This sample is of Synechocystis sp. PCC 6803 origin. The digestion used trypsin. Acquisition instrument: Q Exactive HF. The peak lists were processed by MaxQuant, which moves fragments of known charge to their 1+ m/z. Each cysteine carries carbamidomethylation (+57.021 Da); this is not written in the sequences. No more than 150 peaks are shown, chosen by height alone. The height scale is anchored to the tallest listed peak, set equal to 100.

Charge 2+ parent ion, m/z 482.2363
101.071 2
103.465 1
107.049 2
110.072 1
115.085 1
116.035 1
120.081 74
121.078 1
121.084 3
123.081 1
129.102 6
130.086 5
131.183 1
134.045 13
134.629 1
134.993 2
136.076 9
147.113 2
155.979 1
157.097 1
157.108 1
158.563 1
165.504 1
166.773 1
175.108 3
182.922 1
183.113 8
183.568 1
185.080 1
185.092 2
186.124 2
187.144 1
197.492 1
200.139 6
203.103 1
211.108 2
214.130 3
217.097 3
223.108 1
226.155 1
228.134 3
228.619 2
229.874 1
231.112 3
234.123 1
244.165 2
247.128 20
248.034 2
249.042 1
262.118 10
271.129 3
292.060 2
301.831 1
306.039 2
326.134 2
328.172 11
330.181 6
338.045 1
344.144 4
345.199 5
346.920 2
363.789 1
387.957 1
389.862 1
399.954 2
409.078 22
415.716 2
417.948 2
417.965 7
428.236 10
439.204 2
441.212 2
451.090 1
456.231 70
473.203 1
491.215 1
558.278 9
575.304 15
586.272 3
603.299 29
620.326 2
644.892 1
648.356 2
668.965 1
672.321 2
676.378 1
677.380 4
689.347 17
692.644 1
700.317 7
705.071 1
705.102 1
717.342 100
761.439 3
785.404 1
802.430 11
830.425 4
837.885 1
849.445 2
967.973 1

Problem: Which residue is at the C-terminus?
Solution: It is aspartate (D).

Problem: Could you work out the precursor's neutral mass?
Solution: 962.458 Da, where the mass equals 2 times (m/z − 1.00728).

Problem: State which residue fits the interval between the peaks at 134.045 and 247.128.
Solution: Gap: 113.083 | Match: leucine or isoleucine (L/I) | Residue mass: 113.084

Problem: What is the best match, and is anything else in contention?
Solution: RGNQFNLD (confidence 0.99)

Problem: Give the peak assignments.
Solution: 101.071 [immonium Q] | 116.035 [y(1)-H2O] | 120.081 [immonium F] | 121.084 [immonium F 13C] | 134.045 [y(1)] | 200.139 [int(NL-CO)] | 214.130 [b(2)] | 228.134 [int(NL)] | 228.619 [b(4)++] | 234.123 [int(FN-CO)] | 247.128 [y(2)] | 262.118 [int(FN)] | 328.172 [b(3)] | 344.144 [y(3)-NH3] | 415.716 [b(7)++] | 428.236 [a(4)] | 439.204 [b(4)-NH3] | 456.231 [b(4)] | 491.215 [y(4)-NH3] | 575.304 [a(5)] | 586.272 [b(5)-NH3] | 603.299 [b(5)] | 689.347 [a(6)] | 700.317 [b(6)-NH3] | 717.342 [b(6)] | 802.430 [a(7)] | 830.425 [b(7)]